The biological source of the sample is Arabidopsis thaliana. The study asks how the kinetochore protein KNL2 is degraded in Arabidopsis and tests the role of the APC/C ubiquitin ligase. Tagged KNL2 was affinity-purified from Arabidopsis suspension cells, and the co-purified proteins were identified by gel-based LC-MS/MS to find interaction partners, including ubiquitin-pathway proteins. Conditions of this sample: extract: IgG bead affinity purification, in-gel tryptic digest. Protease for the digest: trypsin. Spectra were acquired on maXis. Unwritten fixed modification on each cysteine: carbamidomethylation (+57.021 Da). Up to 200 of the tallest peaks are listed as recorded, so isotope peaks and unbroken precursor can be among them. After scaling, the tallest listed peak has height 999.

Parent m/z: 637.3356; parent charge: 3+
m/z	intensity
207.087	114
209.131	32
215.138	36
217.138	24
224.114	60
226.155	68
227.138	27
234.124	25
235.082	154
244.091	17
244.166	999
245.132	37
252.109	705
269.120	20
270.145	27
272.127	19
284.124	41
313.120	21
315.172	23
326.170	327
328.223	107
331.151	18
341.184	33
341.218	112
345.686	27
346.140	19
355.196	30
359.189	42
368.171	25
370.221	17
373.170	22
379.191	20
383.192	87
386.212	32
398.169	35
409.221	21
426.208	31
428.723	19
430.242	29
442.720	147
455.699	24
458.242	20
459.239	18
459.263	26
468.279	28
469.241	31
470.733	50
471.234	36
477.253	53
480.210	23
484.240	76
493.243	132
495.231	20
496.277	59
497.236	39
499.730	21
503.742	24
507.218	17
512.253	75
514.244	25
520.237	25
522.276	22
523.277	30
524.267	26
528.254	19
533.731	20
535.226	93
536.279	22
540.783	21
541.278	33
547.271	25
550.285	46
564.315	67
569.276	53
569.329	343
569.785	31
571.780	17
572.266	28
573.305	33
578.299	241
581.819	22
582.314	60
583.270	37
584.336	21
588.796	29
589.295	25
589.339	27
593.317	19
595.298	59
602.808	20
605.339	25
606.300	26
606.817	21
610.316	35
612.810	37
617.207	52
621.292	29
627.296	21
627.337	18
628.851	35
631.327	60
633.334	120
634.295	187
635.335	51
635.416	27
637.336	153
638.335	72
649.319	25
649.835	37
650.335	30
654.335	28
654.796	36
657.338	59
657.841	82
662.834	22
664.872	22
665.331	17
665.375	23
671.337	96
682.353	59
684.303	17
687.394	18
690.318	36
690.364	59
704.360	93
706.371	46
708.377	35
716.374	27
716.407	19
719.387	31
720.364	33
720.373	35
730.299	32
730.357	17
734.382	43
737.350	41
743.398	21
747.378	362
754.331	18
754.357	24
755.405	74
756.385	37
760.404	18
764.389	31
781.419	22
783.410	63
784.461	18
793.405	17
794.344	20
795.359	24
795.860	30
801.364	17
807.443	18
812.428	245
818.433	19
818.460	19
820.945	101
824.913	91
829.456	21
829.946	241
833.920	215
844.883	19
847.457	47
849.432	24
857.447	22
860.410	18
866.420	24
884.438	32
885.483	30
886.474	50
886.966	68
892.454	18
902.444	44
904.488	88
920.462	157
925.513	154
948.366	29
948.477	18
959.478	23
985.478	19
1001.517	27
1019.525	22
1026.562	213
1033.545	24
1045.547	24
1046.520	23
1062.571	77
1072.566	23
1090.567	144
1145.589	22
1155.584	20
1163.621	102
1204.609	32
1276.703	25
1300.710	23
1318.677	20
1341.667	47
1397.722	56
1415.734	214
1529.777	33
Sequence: HNPGEVIHTLGWPLDPK
Estimated probability: 99%
Elemental formula: C88H132N24O24
Explained intensity: 57%
Precursor neutral mass: 1908.985 Da
Order not fixed by the main ion series: G4-E5, P13-L14, P16-K17
Peak identities: 244.17 y2, 359.19 y3, 569.33 y5, 755.41 y6, 812.43 y7, 925.51 y8, 1026.56 y9, 1163.62 y10, 582.31 y10++, 1276.70 y11, 781.42 y14++, 829.95 y15++, 886.97 y16++, 252.11 b2, 535.23 b5, 634.30 b6, 747.38 b7, 884.44 b8, 442.72 b8++, 985.48 b9, 493.24 b9++, 1155.58 b11, 578.30 b11++, 1341.67 b12, 671.34 b12++, 833.92 b15++, 226.16 y2-H2O, 227.14 y2-NH3, 341.18 y3-H2O, 573.31 y10-H2O++, 820.95 y15-H2O++, 235.08 b2-NH3, 331.15 b3-H2O, 730.36 b7-NH3, 866.42 b8-H2O, 484.24 b9-H2O++, 540.78 b10-H2O++, 541.28 b10-NH3++, 569.79 b11-NH3++, 824.91 b15-H2O++, 224.11 a2, 606.30 a6, 719.39 a7, 631.33 parent-H2O+++, 637.34 parent+++, 215.14 int. TL, 284.12 int. PGE, 326.17 int. PLD, 383.19 int. PGEV, 398.17 int. NPGE, 409.22 int. HTLG, 458.24 int. TLGW, 496.28 int. PGEVI, 512.25 int. WPLD, 633.33 int. PGEVIH